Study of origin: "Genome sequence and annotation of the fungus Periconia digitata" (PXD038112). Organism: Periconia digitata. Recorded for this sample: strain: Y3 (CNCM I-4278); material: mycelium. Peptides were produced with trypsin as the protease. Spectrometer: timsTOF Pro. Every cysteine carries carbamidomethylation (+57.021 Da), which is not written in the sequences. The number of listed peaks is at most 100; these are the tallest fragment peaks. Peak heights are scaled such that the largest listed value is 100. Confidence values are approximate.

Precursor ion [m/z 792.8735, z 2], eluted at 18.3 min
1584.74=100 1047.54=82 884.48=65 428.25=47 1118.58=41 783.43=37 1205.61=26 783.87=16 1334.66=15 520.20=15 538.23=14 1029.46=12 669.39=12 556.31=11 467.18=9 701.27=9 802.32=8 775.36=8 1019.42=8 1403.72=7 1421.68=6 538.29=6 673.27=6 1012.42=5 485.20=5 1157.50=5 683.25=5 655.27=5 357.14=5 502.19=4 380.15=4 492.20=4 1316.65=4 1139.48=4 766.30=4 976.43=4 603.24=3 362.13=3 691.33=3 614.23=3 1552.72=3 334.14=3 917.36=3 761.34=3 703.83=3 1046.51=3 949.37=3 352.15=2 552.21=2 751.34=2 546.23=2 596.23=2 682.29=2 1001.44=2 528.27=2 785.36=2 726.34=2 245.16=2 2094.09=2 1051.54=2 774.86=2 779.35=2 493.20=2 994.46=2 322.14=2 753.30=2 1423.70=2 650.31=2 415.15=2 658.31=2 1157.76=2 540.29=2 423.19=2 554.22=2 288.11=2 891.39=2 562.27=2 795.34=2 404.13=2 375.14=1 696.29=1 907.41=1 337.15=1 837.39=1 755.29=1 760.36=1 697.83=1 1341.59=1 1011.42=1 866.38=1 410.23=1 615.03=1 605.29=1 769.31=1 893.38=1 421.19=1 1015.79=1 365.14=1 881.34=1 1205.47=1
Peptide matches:
1. YSESAYTNLQPSPK (0.99)
Modified residues: none
Backbone bonds with an ion: 11 of 13
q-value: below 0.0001
Source protein: Uncharacterized protein (PDIGIT_LOCUS13697, A0A9W4XQG9)
Protein's organism: Periconia digitata
Measured neutral mass: 1583.732 Da
Stretches of unproven order: P11-S12, P13-K14
Annotated peaks: {"1584.74": "prec", "1047.54": "y9", "884.48": "y8", "428.25": "y4", "1118.58": "y10", "783.43": "y7", "1205.61": "y11", "783.87": "prec-H2O++", "1334.66": "y12", "520.20": "b5-H2O", "669.39": "y6", "556.31": "y5", "467.18": "b4", "701.27": "b6", "802.32": "b7", "1421.68": "y13", "538.29": "y5-H2O", "1012.42": "b9-NH3", "1157.50": "b10", "683.25": "b6-H2O", "380.15": "b3", "1316.65": "y12-H2O", "1139.48": "b10-H2O", "362.13": "b3-H2O", "322.14": "internal SAY", "1341.59": "b12", "410.23": "y4-H2O"}